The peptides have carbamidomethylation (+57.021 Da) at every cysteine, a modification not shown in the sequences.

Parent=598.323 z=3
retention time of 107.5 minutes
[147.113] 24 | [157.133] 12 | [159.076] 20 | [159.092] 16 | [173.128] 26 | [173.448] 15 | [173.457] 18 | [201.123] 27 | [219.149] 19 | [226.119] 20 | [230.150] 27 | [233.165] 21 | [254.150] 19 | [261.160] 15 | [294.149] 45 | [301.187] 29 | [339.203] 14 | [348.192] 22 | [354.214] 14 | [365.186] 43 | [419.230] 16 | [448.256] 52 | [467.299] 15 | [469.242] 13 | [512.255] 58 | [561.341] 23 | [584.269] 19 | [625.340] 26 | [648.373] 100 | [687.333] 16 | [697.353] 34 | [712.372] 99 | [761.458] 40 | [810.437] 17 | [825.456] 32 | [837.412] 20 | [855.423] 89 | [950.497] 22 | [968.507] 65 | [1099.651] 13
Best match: GTLDDKGPAIISLFAM(ox)K (0.99)
Molecular formula: C80H133N19O25S | Theoretical neutral mass: 1791.9441 Da | Bonds covered: 10 of 16 | Species: Fusobacterium nucleatum | Measured neutral mass: 1791.947 Da | Order taken from the database: G1-T2, L3-G7, P8-A9
Ions assigned: 147.113 is y1 | 159.076 is b2 | 173.128 is internal IS-28 | 201.123 is internal IS | 226.119 is internal GPA | 230.150 is y2-64 | 233.165 is internal LF-28 | 254.150 is b3-18 | 261.160 is internal LF | 294.149 is y2 | 301.187 is y3-64 | 339.203 is internal GPAI | 348.192 is internal SLF | 354.214 is internal KGPA | 365.186 is y3 | 419.230 is internal SLFA | 448.256 is y4-64 | 512.255 is y4 | 561.341 is y5-64 | 625.340 is y5 | 648.373 is y6-64 | 687.333 is b7 | 712.372 is y6 | 761.458 is y7-64 | 825.456 is y7 | 837.412 is b9-18 | 855.423 is b9 | 950.497 is b10-18 | 968.507 is b10 | 1099.651 is y11-64

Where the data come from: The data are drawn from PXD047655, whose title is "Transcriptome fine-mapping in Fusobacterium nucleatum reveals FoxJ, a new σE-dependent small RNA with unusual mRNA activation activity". organism=Fusobacterium nucleatum subsp. nucleatum ATCC 23726. Peptides were generated by digestion with trypsin. The measurements used Orbitrap Fusion as the mass spectrometer and HCD for fragmentation.